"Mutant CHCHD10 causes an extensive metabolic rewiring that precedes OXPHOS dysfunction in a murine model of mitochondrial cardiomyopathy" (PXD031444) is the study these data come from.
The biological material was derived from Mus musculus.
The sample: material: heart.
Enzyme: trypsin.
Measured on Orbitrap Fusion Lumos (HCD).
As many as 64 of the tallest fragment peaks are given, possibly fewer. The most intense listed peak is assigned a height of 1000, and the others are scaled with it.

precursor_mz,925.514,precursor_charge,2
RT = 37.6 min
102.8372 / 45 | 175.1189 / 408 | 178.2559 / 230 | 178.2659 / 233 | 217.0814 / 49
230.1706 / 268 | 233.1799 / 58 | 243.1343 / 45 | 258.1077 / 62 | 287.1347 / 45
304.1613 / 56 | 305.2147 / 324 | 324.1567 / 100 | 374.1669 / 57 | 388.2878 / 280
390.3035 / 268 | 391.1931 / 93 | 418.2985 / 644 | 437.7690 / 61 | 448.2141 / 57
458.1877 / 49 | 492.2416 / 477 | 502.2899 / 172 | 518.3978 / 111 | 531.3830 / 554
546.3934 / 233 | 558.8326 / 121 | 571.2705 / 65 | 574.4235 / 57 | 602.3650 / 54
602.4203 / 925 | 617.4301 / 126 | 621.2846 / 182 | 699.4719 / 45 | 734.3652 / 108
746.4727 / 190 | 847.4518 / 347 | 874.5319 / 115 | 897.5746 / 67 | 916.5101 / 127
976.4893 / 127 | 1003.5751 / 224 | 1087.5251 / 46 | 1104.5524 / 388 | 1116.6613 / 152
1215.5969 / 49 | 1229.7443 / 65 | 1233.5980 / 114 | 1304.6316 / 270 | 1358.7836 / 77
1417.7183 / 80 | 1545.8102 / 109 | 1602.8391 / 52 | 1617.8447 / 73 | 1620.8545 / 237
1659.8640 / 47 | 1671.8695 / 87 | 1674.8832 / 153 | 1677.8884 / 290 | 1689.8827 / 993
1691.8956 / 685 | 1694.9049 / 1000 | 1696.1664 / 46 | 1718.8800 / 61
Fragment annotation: 175.1189 [y1] | 304.1613 [y2] | 391.1931 [y3] | 492.2416 [y4] | 621.2846 [y5] | 734.3652 [y6] | 847.4518 [y7] | 976.4893 [y8] | 1104.5524 [y9] | 1233.5980 [y10] | 1304.6316 [y11] | 1417.7183 [y12] | 546.3934 [b2] | 617.4301 [b3] | 746.4727 [b4] | 874.5319 [b5] | 1003.5751 [b6] | 502.2899 [b6++] | 1116.6613 [b7] | 558.8326 [b7++] | 1229.7443 [b8] | 1358.7836 [b9] | 287.1347 [y2-NH3] | 374.1669 [y3-NH3] | 1087.5251 [y9-NH3] | 518.3978 [a2] | 916.5101 [prec-H2O++] | 458.1877 [internal AEQE] | 305.2147 [intact tag]
Possible identities: {"K[TMTpro]LAEQELIETSER": 0.85, "[TMTpro]-KLAEQELIETSER": 0.15}
Too few site-determining ions to place the modification firmly.
Elemental formula: C73[13C]7H137N19[15N]2O28; Calculated monoisotopic mass: 1849.0117 Da; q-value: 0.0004; Observed mass: 1849.013 Da; Order taken from the database: none